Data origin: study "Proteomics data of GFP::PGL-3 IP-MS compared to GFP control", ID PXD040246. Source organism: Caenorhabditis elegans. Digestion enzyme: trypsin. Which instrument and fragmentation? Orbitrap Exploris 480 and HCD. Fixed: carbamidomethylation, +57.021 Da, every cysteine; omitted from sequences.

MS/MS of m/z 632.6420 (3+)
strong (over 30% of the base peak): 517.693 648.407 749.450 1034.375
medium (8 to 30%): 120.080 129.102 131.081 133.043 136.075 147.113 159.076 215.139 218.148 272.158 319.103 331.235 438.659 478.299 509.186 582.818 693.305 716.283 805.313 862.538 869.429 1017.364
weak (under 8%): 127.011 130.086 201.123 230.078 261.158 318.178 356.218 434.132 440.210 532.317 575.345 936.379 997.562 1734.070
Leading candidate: TGCDKNENDITGIFLAK
Chance of being right: 0.99
Modifications: only the fixed ones | Elemental formula: C80H130N22O29S | Monoisotopic mass: 1894.9095 Da | Precursor mass error: -2.8 ppm | Bonds covered: 11 of 16 | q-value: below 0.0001 | Protein match: Thymidine kinase (thk-1, G5EEZ5) | Order taken from the database: T1-G2, K5-E7, N8-D9, G12-I13
Interpreted peaks: imm F 120.08, y_1-H2O 129.10, y_1-NH3 130.09, a_2 131.08, imm C(cam) 133.04, y_1 147.11, b_2 159.08, y_2-NH3 201.12, internal-IT 215.14, y_2 218.15, internal-ND 230.08, internal-IF 261.16, internal-ITG 272.16, internal-GIF 318.18, b_3 319.10, y_3 331.24, b_4 434.13, y_4 478.30, b_9-NH3^2 509.19, b_9^2 517.69, y_6 648.41, y_7 749.45, b_7 805.31, y_8 862.54, y_15^2 869.43, b_9-NH3 1017.36, b_9 1034.38